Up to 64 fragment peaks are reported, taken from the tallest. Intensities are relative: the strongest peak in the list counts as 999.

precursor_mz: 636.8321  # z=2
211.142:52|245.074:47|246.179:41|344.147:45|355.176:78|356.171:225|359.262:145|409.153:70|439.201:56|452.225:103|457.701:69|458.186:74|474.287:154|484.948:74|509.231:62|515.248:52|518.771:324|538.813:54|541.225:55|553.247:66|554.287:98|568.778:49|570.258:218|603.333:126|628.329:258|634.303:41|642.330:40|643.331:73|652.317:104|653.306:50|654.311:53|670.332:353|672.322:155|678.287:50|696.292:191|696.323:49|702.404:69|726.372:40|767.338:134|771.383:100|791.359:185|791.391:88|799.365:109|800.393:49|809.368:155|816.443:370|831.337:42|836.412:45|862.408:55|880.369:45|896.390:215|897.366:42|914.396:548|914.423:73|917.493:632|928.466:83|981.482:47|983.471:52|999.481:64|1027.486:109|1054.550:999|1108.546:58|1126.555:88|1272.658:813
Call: FAHTNVEDLVK, probability 99%
Molecular formula: C57H89N15O18; Monoisotopic mass: 1271.6510 Da; Source protein: Protein disulfide-isomerase (LOC113066935, A0A6P6MFY6)
Annotated peaks: 245.074 (int(ED)), 246.179 (y_2), 344.147 (int(VED)), 356.171 (b_3), 359.262 (y_3), 439.201 (b_4-H2O), 452.225 (int(HTNV)), 457.701 (b_8²⁺), 458.186 (int(NVED)), 474.287 (y_4), 518.771 (y_9-H2O²⁺), 553.247 (b_5-H2O), 554.287 (y_10-H2O²⁺), 603.333 (y_5), 628.329 (precursor-NH3²⁺), 642.330 (a_6), 652.317 (b_6-H2O), 653.306 (b_6-NH3), 670.332 (b_6), 702.404 (y_6), 799.365 (b_7), 816.443 (y_7), 896.390 (b_8-H2O), 897.366 (b_8-NH3), 914.396 (b_8), 917.493 (y_8), 999.481 (a_9), 1027.486 (b_9), 1054.550 (y_9), 1108.546 (b_10-H2O), 1126.555 (b_10), 1272.658 (precursor)

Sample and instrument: Digestion protease: trypsin. Instrument for these spectra: timsTOF Pro.